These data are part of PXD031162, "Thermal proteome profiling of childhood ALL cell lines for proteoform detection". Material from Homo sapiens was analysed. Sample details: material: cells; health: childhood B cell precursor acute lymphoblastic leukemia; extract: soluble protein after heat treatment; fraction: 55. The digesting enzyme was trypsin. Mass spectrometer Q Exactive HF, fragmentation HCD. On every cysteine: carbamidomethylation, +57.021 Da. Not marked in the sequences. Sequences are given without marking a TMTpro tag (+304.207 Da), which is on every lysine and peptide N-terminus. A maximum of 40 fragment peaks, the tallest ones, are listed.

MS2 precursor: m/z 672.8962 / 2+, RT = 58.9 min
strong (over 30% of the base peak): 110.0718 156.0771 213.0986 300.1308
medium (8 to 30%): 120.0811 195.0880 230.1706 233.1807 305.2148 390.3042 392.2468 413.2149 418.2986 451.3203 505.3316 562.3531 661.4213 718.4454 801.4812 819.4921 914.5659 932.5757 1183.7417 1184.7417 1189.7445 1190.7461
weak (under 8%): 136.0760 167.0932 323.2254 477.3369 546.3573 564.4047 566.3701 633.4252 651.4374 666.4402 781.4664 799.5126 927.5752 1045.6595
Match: SIGVGTLLSGH - almost certain
Chemical formula: C53[13C]7H102N14[15N]2O18
Theoretical neutral mass: 1343.7734 Da
Explained intensity: 64%
Cleavages seen: 10 of 10
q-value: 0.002
Source protein: KN motif and ankyrin repeat domain-containing protein 1 (KANK1, Q14678)
Residues: 735-745
Taxon: Homo sapiens
Assigned peaks:
- 156.0771: y1+
- 213.0986: y2+
- 300.1308: y3+
- 413.2149: y4+
- 392.2468: b1+
- 505.3316: b2+
- 562.3531: b3+
- 661.4213: b4+
- 718.4454: b5+
- 819.4921: b6+
- 932.5757: b7+
- 1045.6595: b8+
- 195.0880: y2-H2O+
- 801.4812: b6-H2O+
- 914.5659: b7-H2O+
- 477.3369: a2+
- 633.4252: a4+
- 110.0718: immonium H
- 305.2148: tag ion